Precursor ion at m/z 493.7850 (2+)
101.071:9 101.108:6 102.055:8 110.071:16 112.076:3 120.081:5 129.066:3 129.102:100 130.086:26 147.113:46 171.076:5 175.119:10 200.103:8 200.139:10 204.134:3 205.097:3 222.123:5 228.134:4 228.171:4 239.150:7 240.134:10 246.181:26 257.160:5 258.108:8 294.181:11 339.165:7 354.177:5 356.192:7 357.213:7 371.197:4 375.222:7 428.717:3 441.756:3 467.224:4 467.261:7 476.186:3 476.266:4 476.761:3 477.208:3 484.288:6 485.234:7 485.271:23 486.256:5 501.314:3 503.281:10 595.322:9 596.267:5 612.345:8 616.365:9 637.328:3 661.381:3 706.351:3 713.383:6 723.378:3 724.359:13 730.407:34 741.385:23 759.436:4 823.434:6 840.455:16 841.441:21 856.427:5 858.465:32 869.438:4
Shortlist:
- NLQKQEVK: more likely than not
Measured neutral mass: 985.555 Da
Matched peaks: y1-H2O = 129.10, y1 = 147.11, y1-NH3 = 130.09, y2 = 246.18, precursor-NH3++ = 485.27, b6 = 741.39, b7 = 840.46, b6-NH3 = 724.36, a2 = 200.14, y4 = 503.28, immonium Q = 101.07, b5-NH3 = 595.32, b5 = 612.35, immonium E = 102.06, QE internal = 258.11, b3 = 356.19, y3-H2O = 357.21, b4-NH3 = 467.26, b3-NH3 = 339.17, y3 = 375.22, b7-NH3 = 823.43, immonium K = 101.11, b4 = 484.29, QK internal = 257.16, y4-NH3 = 486.26, y6 = 759.44, b6++ = 371.20, b2 = 228.13, y2-H2O = 228.17, b6-H2O = 723.38

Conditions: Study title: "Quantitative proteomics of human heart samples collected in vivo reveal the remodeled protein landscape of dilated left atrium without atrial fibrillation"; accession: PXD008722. Biological source: Homo sapiens. Conditions of this sample: material: right atrium biopsy; clinical group: mitral valve regurgitation; fraction: 9. Protein cleavage by trypsin. Mass spectrometer Q Exactive, fragmentation HCD.